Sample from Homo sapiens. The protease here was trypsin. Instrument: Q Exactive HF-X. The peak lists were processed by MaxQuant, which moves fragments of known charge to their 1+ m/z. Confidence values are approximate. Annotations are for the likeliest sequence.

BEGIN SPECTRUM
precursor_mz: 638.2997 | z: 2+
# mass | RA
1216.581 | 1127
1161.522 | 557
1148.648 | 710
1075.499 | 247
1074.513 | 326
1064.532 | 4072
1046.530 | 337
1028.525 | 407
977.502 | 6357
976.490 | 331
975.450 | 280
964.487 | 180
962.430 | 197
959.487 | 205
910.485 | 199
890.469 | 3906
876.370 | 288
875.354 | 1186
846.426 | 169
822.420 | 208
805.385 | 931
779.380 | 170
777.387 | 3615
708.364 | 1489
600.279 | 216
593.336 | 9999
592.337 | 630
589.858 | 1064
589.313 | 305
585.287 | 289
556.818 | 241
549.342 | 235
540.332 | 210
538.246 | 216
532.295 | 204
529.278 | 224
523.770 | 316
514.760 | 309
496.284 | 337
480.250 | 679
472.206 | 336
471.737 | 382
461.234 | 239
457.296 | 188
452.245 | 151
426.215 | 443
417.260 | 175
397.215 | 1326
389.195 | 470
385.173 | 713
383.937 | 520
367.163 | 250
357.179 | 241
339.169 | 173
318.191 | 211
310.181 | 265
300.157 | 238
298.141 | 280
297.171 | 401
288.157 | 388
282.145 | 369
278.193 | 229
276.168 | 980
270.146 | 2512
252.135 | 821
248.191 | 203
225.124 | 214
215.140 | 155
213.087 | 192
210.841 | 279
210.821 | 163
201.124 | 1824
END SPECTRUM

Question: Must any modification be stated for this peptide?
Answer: Yes, the following: phosphorylation on S5 and a heavy SILAC label on R11.

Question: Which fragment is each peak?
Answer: 310.181 is y2 +ER[+6.0201], 397.215 is y3 +S, 496.284 is y4 +V, 593.336 is y5 +P, 297.171 is y5 2+, 708.364 is y6 +D, 875.354 is y7 +S[+79.9663], 538.246 is y9 2+ +SL, 201.124 is b2 +LS, 288.157 is b3 +S, 777.387 is y7-H3PO4, 389.195 is y7-H3PO4 2+, 890.469 is y8-H3PO4, 977.502 is y9-H3PO4, 1064.532 is y10-H3PO4, 270.146 is b3-H2O, 585.287 is b6-H3PO4, 589.313 is precursor-H3PO4 2+, 213.087 is DP internal

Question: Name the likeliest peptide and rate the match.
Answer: LSSLS[+79.9663]DPVSER[+6.0201]
P(correct): 0.99

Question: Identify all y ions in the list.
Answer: y2, y3, y4, y5, y6, y7 and y9.

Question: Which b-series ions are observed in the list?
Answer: b2 and b3.